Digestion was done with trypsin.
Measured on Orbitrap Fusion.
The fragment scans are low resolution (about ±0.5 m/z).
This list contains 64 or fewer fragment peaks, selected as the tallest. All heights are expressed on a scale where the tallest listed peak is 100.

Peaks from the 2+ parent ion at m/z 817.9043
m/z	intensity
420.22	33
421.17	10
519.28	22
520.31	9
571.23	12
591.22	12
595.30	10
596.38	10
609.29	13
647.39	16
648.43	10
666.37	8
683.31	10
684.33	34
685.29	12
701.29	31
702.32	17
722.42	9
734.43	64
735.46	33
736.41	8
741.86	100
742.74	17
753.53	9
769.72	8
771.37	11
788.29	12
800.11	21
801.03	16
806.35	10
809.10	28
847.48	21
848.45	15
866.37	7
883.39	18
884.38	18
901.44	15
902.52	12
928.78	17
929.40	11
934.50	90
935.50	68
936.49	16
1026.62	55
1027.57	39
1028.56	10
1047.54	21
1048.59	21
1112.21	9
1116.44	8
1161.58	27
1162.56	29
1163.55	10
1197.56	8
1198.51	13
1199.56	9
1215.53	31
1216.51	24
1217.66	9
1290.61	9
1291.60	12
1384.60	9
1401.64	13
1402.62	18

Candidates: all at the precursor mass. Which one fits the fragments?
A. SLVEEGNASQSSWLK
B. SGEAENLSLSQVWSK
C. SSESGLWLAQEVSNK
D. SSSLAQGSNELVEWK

B: SGEAENLSLSQVWSK. Number of matched b and y ions: 1 for A, 15 for B, 1 for C and 1 for D.

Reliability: 99%
Assignments:
y3	420.22
y3 iso1	421.17
y4	519.28
y4 iso1	520.31
b6-NH3	571.23
y5	647.39
b7-H2O	683.31
b7	701.29
b7 iso1	702.32
y6	734.43
y6 iso1	735.46
b8-NH3	771.37
b8	788.29
prec-H2O 2+	809.10
y7	847.48
b9-H2O	883.39
b9	901.44
y8	934.50
y8 iso1	935.50
y9	1047.54
b11	1116.44
y10	1161.58
b12-H2O	1197.56
b12-NH3	1198.51
b12-NH3 iso1	1199.56
b12	1215.53
b12 iso1	1216.51
y11	1290.61
b13-NH3	1384.60
b13	1401.64